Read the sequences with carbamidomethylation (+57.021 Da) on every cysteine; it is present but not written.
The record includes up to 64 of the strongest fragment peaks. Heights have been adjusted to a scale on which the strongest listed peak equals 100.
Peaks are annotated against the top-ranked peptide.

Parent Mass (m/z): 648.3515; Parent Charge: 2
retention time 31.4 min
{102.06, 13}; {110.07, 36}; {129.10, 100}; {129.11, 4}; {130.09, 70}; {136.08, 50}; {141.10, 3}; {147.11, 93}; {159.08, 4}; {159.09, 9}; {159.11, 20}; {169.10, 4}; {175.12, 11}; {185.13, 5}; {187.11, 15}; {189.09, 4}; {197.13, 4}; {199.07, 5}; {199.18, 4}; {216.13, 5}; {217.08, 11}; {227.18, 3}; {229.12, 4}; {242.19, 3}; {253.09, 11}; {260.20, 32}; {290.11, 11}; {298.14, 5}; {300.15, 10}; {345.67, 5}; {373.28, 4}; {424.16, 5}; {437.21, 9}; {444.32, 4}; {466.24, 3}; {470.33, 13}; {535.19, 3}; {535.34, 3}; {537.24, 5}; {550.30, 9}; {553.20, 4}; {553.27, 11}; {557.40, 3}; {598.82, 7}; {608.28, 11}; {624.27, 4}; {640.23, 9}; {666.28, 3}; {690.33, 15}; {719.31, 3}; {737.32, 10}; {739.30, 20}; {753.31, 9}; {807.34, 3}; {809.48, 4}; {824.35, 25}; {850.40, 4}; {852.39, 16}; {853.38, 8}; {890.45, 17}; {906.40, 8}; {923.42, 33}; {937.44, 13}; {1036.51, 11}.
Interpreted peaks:
102.06 → immonium E
110.07 → immonium H
129.10 → y1-H2O
130.09 → y1-NH3
147.11 → y1
159.11 → a2
169.10 → b2-H2O
185.13 → int(IA)
187.11 → b2
189.09 → int(SE-CO)
199.07 → int(SE-H2O)
199.18 → int(LI-CO)
217.08 → int(SE)
227.18 → int(LI)
229.12 → int(DI)
242.19 → y2-H2O
253.09 → int(HD)
260.20 → y2
298.14 → b3-H2O
300.15 → int(DIA)
373.28 → y3
424.16 → int(GNHD)
437.21 → int(HDIA)
444.32 → y4
557.40 → y5
598.82 → y11 2+
624.27 → b6
739.30 → b7
809.48 → y7
852.39 → b8
906.40 → b9-NH3
923.42 → b9
1036.51 → b10
Candidates, best first: {"VSEGNHDIALIK": "99%"}
Modifications: none; Explained intensity: 67%; Bonds covered: 9 of 11; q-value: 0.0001; Protein: Plasma kallikrein (KLKB1, P03952); Position in protein: 477-488; Residues whose order the peaks leave open: E3-N5

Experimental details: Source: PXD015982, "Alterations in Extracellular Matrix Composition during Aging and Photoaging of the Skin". Derived from Homo sapiens. Conditions of this sample: material: skin, inner arm (sun-protected); extract: cellular fraction (NaCl/CHAPS). Proteolytic enzyme: trypsin. Measured on LTQ Orbitrap Velos.